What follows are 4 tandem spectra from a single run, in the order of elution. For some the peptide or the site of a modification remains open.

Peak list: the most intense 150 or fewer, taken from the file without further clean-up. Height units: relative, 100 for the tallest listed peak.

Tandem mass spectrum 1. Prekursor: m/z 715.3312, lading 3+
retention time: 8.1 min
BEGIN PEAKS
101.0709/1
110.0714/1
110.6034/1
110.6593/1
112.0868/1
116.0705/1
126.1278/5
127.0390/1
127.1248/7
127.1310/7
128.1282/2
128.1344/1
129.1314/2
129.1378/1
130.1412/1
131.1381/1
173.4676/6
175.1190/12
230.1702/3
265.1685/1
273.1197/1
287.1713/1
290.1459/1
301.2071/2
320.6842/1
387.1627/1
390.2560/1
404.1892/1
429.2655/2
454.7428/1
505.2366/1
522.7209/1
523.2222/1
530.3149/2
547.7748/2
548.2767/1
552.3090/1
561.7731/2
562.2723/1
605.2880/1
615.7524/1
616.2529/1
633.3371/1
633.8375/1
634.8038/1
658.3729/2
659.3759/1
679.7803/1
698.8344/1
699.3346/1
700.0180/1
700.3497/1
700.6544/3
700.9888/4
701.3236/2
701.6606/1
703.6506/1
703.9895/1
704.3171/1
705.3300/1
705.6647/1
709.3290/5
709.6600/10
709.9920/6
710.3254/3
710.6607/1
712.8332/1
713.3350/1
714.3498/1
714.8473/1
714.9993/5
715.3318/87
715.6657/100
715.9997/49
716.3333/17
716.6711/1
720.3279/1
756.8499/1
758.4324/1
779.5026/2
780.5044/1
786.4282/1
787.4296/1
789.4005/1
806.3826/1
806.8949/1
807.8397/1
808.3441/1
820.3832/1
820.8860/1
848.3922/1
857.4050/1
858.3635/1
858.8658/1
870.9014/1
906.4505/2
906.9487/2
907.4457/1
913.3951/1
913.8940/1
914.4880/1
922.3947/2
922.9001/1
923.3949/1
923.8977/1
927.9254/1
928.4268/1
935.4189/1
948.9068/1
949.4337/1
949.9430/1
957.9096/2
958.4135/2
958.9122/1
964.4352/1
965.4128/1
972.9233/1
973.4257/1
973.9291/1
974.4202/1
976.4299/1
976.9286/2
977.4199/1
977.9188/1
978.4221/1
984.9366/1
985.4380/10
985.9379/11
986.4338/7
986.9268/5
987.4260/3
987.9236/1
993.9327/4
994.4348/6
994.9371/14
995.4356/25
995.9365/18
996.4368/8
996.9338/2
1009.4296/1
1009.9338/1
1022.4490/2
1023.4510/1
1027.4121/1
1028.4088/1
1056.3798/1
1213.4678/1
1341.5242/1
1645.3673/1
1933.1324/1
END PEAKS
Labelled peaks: 175.1190 is y1+ | 290.1459 is y2+ | 404.1892 is y3+ | 505.2366 is y4+ | 720.3279 is y6+ | 848.3922 is y7+ | 935.4189 is y8+ | 1022.4490 is y9+ | 615.7524 is y11++ | 679.7803 is y12++ | 807.8397 is y14++ | 858.3635 is y15++ | 922.3947 is y16++ | 301.2071 is b1+ | 429.2655 is b2+ | 530.3149 is b3+ | 658.3729 is b4+ | 786.4282 is b5+ | 914.4880 is b6+ | 273.1197 is y2-NH3+ | 387.1627 is y3-NH3+ | 1213.4678 is y11-NH3+ | 1341.5242 is y12-NH3+ | 913.3951 is y16-H2O++ | 758.4324 is a5+ | 709.3290 is precursor-H2O+++ | 709.6600 is precursor-NH3+++ | 715.3318 is precursor+++ | 101.0709 is imm. Q | 112.0868 is imm. R-NH3 | 230.1702 is tag ion | 126.1278 is reporter ion | 127.1248 is reporter ion | 127.1310 is reporter ion | 128.1282 is reporter ion | 128.1344 is reporter ion | 129.1314 is reporter ion | 129.1378 is reporter ion | 130.1412 is reporter ion | 131.1381 is reporter ion | 616.2529 is y11++ isotope | 659.3759 is b4+ isotope | 709.9920 is precursor-NH3+++ isotope | 710.3254 is precursor-NH3+++ 2nd isotope | 710.6607 is precursor-NH3+++ 3rd isotope | 715.6657 is precursor+++ isotope | 715.9997 is precursor+++ 2nd isotope | 716.3333 is precursor+++ 3rd isotope | 787.4296 is b5+ isotope | 808.3441 is y14++ isotope | 858.8658 is y15++ isotope | 913.8940 is y16-H2O++ isotope | 922.9001 is y16++ isotope | 923.3949 is y16++ 2nd isotope | 923.8977 is y16++ 3rd isotope | 1023.4510 is y9+ isotope
Call: (tmt)-AQTQQQGESSQSQTNDR and a sodium ion in place of a proton (+21.982 Da), position not fixed by the fragments
Match probability: 90%

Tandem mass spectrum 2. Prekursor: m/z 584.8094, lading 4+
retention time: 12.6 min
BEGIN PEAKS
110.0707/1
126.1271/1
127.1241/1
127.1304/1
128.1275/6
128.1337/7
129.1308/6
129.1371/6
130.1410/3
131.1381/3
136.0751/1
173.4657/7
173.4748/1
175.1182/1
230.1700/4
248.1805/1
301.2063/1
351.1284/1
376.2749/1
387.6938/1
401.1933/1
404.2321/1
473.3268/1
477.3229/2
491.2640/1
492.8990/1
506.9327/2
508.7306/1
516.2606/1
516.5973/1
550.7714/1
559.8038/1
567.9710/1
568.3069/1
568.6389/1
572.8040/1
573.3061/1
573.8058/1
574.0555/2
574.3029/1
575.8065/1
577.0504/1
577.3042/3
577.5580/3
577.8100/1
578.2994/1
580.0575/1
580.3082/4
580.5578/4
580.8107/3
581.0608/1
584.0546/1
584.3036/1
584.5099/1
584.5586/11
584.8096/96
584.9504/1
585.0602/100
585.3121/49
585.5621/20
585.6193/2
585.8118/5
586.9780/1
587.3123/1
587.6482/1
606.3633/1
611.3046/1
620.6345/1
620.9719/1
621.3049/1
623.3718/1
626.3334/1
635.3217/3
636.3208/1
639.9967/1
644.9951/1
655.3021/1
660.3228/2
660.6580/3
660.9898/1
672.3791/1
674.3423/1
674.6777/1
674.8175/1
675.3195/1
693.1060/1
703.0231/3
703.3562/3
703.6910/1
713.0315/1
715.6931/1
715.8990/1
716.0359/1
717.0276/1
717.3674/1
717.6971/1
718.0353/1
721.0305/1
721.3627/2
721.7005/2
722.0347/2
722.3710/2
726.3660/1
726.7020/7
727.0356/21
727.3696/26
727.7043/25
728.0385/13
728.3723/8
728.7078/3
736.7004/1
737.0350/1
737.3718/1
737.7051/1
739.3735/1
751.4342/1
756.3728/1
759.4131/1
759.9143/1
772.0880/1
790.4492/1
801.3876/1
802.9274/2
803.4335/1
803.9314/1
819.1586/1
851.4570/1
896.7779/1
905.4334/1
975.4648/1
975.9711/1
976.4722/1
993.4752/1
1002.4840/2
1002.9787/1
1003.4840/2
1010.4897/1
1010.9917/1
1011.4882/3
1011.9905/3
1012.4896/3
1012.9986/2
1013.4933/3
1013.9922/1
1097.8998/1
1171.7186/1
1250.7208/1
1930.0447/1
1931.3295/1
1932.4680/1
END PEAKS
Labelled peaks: none made
Call: none found

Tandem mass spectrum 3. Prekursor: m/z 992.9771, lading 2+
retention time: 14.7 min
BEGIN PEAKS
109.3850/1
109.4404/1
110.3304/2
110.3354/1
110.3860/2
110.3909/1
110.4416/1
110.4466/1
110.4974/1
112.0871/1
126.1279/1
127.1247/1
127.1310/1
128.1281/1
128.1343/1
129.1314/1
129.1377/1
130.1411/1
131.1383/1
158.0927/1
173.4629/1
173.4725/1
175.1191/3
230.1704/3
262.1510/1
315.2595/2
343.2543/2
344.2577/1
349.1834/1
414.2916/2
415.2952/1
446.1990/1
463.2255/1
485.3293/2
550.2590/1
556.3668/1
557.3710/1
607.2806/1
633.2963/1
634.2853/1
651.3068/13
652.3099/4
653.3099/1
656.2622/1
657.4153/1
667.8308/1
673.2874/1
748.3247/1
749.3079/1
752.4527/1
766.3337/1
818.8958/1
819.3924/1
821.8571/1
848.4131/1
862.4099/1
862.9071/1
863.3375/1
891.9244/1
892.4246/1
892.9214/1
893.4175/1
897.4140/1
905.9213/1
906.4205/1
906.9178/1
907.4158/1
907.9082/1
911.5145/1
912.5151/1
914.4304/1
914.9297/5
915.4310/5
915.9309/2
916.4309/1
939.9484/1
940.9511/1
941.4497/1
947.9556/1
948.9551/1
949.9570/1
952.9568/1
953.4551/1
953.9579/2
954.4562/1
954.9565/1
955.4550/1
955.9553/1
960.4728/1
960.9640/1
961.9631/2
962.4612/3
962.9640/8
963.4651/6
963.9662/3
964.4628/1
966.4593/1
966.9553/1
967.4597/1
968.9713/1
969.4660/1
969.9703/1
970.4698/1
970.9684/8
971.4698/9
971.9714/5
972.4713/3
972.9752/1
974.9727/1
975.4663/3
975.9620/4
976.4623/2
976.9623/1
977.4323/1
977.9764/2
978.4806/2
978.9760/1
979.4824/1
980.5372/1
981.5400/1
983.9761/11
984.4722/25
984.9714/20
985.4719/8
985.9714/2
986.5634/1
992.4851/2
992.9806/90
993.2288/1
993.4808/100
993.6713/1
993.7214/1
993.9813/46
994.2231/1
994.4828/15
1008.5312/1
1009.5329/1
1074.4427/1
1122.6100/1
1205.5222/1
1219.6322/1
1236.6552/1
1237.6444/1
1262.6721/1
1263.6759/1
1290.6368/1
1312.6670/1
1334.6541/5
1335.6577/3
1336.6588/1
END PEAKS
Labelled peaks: none made
Call: not identified

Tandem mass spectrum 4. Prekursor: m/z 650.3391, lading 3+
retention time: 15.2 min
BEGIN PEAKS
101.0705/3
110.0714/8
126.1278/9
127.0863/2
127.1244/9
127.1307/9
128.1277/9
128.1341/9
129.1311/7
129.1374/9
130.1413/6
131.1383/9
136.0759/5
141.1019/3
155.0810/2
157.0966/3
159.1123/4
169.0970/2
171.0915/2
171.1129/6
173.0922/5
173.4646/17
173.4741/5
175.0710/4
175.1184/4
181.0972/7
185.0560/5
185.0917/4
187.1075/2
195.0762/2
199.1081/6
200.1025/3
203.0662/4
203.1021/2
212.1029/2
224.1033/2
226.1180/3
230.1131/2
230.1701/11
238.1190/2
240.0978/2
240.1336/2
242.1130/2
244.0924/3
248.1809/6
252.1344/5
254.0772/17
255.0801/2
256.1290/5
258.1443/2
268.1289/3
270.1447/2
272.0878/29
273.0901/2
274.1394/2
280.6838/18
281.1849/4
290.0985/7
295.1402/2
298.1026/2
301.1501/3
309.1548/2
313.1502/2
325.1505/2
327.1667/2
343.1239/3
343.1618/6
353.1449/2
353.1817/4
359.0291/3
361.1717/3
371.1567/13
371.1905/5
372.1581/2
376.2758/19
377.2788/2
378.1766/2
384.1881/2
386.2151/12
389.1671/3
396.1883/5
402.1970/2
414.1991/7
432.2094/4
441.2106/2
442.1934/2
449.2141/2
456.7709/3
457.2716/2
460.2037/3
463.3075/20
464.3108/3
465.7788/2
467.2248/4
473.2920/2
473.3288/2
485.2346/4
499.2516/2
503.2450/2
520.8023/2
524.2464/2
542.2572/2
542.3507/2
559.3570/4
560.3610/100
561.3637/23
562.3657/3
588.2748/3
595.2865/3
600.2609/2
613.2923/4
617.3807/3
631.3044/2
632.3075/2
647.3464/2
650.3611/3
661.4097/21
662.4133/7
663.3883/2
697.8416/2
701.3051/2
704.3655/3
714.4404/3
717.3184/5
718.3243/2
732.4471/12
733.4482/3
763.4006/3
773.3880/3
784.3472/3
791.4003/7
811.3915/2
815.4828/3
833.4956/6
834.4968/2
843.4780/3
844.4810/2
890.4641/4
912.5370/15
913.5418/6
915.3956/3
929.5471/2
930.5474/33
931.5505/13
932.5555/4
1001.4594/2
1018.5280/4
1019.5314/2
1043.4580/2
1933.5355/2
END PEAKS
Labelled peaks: 376.2758 is y1+ | 463.3075 is y2+ | 560.3610 is y3+ | 280.6838 is y3++ | 661.4097 is y4+ | 732.4471 is y5+ | 833.4956 is y6+ | 930.5474 is y7+ | 465.7788 is y7++ | 203.0662 is b2+ | 290.0985 is b3+ | 389.1671 is b4+ | 460.2037 is b5+ | 542.3507 is y3-H2O+ | 714.4404 is y5-H2O+ | 815.4828 is y6-H2O+ | 912.5370 is y7-H2O+ | 456.7709 is y7-H2O++ | 520.8023 is y8-H2O++ | 185.0560 is b2-H2O+ | 272.0878 is b3-H2O+ | 371.1567 is b4-H2O+ | 442.1934 is b5-H2O+ | 600.2609 is b7-H2O+ | 701.3051 is b8-H2O+ | 1001.4594 is b11-H2O+ | 175.0710 is a2+ | 361.1717 is a4+ | 432.2094 is a5+ | 155.0810 is internal TA-H2O | 157.0966 is internal PS-CO | 159.1123 is internal SV-CO | 169.0970 is internal SV-H2O | 171.1129 is internal VA | 173.0922 is internal TA | 181.0972 is internal PT-H2O | 185.0917 is internal PS | 187.1075 is internal SV | 199.1081 is internal PT | 200.1025 is internal AQ | 203.1021 is internal TT | 212.1029 is internal AGT-H2O | 226.1180 is internal QP | 230.1131 is internal AGT | 240.1336 is internal SVA-H2O | 252.1344 is internal PTA-H2O | 256.1290 is internal SSV-H2O | 258.1443 is internal SVA | 270.1447 is internal PTA | 274.1394 is internal SSV | 301.1501 is internal TAQ | 309.1548 is internal QPT-H2O | 327.1667 is internal QPT | 371.1905 is internal PTAT | 402.1970 is internal TTAQ | 101.0705 is imm. Q | 230.1701 is tag ion | 126.1278 is reporter ion | 127.1244 is reporter ion | 127.1307 is reporter ion | 128.1277 is reporter ion | 128.1341 is reporter ion | 129.1311 is reporter ion | 129.1374 is reporter ion | 130.1413 is reporter ion | 131.1383 is reporter ion | 273.0901 is b3-H2O+ isotope | 281.1849 is y3++ isotope | 372.1581 is b4-H2O+ isotope | 377.2788 is y1+ isotope | 457.2716 is y7-H2O++ isotope | 464.3108 is y2+ isotope | 561.3637 is y3+ isotope | 562.3657 is y3+ 2nd isotope | 662.4133 is y4+ isotope | 733.4482 is y5+ isotope | 834.4968 is y6+ isotope | 913.5418 is y7-H2O+ isotope | 931.5505 is y7+ isotope | 932.5555 is y7+ 2nd isotope
Call: DSSVAGTTTAQPTATPSK(tmt)
Match probability: 99%

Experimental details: The sample was taken from Thermochaetoides thermophila. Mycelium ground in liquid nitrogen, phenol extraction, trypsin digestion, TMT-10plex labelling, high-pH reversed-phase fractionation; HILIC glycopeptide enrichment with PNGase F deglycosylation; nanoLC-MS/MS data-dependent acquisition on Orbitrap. Digestion was done with trypsin. Peptides were fragmented with HCD and the spectra were recorded on Q Exactive Plus.